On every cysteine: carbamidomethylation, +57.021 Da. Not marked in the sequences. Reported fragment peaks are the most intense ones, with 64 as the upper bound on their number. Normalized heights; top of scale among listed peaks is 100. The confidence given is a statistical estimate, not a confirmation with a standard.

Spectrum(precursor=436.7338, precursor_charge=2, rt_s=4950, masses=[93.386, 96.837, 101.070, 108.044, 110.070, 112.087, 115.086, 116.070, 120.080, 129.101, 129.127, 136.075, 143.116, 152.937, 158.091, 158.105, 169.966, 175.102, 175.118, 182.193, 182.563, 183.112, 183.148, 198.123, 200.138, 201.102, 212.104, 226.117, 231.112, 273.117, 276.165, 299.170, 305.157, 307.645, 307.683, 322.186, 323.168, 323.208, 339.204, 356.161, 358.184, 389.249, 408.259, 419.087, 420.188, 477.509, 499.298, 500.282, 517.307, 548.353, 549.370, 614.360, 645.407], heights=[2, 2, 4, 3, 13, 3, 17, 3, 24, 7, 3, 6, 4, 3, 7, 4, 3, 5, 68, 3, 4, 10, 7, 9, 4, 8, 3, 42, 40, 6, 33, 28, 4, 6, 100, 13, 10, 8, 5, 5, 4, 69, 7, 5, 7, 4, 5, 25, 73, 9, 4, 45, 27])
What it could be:
#1 [-17.0265]-QFPQLTR (confidence 99%)
Modified residues: cyclisation to pyroglutamate on the N-terminus
Elemental formula: C40H61N11O11
Calculated monoisotopic mass: 871.4552 Da
Error: -2.5 ppm
Bond coverage: 5 of 6
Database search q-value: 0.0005
From protein: NADH dehydrogenase [ubiquinone] 1 beta subcomplex subunit 2, mitochondrial (NDUFB2, O95178)
Protein positions: 46-52
Precursor neutral mass: 871.453 Da
Stretches of unproven order: Q1-F2
Annotation:
- 101.070: immonium Q
- 112.087: immonium R-NH3
- 120.080: immonium F
- 158.091: y(1)-NH3
- 175.118: y(1)
- 198.123: int PQ-CO
- 226.117: int PQ
- 231.112: a(2)
- 276.165: y(2)
- 299.170: y(5)-NH3++
- 307.683: y(5)++
- 339.204: int PQL
- 356.161: b(3)
- 389.249: y(3)
- 499.298: y(4)-H2O
- 500.282: y(4)-NH3
- 517.307: y(4)
- 614.360: y(5)

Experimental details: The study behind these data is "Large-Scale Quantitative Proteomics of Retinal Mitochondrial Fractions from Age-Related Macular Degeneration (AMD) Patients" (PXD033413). This one is from Homo sapiens. Experimental condition: material: retinal pigment epithelium, organelle-enriched fraction; clinical group: no AMD (Minnesota Grading System stage 1). The sample was digested using trypsin. Data were collected on Orbitrap Fusion Lumos.